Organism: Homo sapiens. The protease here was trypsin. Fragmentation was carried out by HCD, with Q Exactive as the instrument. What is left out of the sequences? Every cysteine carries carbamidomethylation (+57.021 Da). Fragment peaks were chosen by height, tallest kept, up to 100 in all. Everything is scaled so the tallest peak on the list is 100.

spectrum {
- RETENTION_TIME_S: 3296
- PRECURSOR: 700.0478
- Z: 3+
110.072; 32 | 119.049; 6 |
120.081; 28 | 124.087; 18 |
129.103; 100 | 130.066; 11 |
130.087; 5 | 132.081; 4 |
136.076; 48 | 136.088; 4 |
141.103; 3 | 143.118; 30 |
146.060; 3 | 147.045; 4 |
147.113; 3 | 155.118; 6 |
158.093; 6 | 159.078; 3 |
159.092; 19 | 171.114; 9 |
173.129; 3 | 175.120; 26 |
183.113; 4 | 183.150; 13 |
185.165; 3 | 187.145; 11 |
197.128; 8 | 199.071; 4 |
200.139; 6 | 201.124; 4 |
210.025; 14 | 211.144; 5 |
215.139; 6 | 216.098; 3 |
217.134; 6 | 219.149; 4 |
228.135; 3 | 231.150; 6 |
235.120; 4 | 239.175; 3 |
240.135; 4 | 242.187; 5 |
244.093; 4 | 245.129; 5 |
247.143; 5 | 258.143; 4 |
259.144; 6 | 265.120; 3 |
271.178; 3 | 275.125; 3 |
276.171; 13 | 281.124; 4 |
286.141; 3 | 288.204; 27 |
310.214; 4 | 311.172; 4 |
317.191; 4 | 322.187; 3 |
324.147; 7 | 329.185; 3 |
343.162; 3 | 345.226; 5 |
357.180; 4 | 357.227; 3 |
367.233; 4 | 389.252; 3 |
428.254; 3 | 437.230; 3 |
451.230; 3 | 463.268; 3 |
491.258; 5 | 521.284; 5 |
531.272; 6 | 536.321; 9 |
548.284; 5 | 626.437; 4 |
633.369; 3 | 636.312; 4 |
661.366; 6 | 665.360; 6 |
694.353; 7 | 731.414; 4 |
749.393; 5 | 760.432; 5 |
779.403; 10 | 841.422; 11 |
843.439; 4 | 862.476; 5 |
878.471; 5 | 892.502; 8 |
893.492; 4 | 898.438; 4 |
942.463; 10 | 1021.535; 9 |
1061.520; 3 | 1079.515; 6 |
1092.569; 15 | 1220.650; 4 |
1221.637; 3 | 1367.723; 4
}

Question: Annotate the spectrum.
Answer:
175.120: y1 +R
389.252: y3 +LT
536.321: y4 +F
665.360: y5 +E
779.403: y6 +N
892.502: y7 +L
1021.535: y8 +E
1092.569: y9 +A
1220.650: y10 +K
1367.723: y11 +F
276.171: b2 +KF
731.414: b7
878.471: b8 +F
158.093: y1-NH3
760.432: y13-H2O++
259.144: b2-NH3
357.227: b3-H2O
244.093: internal ADG
286.141: internal VAD
343.162: internal VADG
357.180: internal ELN
120.081: imm(F)

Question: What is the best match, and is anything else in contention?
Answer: KFVADGIFKAELNEFLTR (fairly confident, 95%); else KFVADGIFKAELNEFTLR (doubtful, 5%)
Two adjacent residues could be the other way round.

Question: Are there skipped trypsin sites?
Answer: The number of missed sites is 2: after K1 and K9.

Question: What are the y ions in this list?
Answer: y1, y3, y4, y5, y6, y7, y8, y9, y10 and y11.

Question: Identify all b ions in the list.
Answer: b2, b7 and b8.